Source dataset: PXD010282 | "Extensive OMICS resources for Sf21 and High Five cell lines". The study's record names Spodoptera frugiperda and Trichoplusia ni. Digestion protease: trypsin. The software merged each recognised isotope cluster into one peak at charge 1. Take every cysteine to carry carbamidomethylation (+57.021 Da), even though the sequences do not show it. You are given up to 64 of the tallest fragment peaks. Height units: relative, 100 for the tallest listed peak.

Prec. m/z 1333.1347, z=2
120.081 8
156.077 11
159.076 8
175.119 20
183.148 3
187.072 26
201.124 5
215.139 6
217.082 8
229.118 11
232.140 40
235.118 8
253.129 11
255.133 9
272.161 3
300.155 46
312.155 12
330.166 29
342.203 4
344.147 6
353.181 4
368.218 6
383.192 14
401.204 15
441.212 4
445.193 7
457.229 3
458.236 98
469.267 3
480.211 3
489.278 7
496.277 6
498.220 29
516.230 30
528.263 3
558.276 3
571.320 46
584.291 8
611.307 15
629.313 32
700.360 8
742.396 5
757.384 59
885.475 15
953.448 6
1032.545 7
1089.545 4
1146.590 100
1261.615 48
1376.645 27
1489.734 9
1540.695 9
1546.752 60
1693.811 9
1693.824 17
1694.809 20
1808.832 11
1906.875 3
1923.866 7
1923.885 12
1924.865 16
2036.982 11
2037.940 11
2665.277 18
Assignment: DALTDLLDDFGIDDGGFKGELPEGR
Estimated probability: 99%
Competing matches: nothing close
Bonds covered: 21 of 24
Precursor neutral mass: 2664.255 Da
Marked peaks: 175.12 -> y1 | 232.14 -> y2 | 458.24 -> y4 | 571.32 -> y5 | 700.36 -> y6 | 757.38 -> y7 | 885.48 -> y8 | 1032.55 -> y9 | 1146.59 -> y11 | 1261.62 -> y12 | 1376.65 -> y13 | 1489.73 -> y14 | 1546.75 -> y15 | 1693.82 -> y16 | 1808.83 -> y17 | 1923.87 -> y18 | 187.07 -> b2 | 300.16 -> b3 | 401.20 -> b4 | 516.23 -> b5 | 629.31 -> b6 | 742.40 -> b7 | 441.21 -> y4-NH3 | 383.19 -> b4-H2O | 498.22 -> b5-H2O | 611.31 -> b6-H2O | 159.08 -> a2 | 272.16 -> a3 | 2665.28 -> precursor | 201.12 -> int(DL-CO) | 215.14 -> int(LT) | 217.08 -> int(TD) | 229.12 -> int(DL) | 312.16 -> int(LTD-H2O) | 330.17 -> int(LTD) | 342.20 -> int(DLL) | 344.15 -> int(LDD) | 457.23 -> int(DLLD) | 120.08 -> imm F